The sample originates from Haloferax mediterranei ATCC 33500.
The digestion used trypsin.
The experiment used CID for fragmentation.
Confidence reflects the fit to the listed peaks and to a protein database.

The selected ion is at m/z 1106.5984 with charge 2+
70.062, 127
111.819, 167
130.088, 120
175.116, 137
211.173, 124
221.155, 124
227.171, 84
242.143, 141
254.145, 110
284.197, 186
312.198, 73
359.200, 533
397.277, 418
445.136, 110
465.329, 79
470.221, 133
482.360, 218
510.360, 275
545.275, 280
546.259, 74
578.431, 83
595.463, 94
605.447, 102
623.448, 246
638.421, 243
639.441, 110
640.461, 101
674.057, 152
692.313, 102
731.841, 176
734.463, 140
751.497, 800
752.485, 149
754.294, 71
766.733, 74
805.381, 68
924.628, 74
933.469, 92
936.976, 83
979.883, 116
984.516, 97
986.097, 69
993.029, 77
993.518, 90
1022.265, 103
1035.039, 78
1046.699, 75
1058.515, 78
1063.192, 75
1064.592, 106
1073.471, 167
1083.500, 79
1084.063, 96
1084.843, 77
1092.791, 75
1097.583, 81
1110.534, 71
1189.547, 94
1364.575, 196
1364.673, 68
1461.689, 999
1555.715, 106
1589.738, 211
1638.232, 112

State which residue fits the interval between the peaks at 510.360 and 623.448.
The two peaks differ by 113.088; this matches leucine or isoleucine (L/I), residue mass 113.084.

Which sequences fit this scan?
LILGLLQPDTGSAQLFGEPSR
Estimated probability: 0.99

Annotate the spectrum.
70.062: imm. P
175.116: y1
227.171: b2
359.200: y3
397.277: b4
510.360: b5
545.275: y5
605.447: b6-H2O
623.448: b6
734.463: b7-NH3
751.497: b7
933.469: y8
936.976: y18++
984.516: y19-H2O++
993.518: y19++
1097.583: precursor-H2O++
1461.689: y14
1589.738: y15

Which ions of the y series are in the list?
y1, y3, y5, y8, y14, y15, y18 and y19.